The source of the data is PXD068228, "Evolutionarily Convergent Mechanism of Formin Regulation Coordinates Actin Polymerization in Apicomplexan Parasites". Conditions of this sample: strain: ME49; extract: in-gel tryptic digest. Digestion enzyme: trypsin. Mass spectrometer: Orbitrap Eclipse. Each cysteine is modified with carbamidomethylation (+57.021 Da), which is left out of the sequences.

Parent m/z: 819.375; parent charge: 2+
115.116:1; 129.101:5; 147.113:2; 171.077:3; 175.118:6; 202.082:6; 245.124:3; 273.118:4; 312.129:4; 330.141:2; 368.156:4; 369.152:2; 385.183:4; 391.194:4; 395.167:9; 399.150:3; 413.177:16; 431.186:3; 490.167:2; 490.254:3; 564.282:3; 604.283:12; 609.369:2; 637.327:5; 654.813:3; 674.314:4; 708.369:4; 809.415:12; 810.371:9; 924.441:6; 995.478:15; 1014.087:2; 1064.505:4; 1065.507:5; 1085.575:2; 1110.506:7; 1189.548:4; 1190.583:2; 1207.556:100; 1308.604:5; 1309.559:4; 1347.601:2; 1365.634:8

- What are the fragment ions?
  175.118 is y1; 202.082 is b3; 245.124 is a4; 273.118 is b4; 312.129 is b5-H2O; 330.141 is b5; 391.194 is y3; 399.150 is int(PDAD); 413.177 is b6-H2O; 431.186 is b6; 604.283 is y11^2; 637.327 is y5; 654.813 is y12^2; 674.314 is y13-H2O^2; 708.369 is y6; 809.415 is y7; 810.371 is parent-H2O^2; 924.441 is y8; 995.478 is y9; 1110.506 is y10; 1189.548 is y11-H2O; 1207.556 is y11; 1308.604 is y12; 1347.601 is y13-H2O; 1365.634 is y13

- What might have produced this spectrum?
  * SGGAGTPDADTAFVTDR (prob. 99%)

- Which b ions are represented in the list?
  b3, b4, b5 and b6.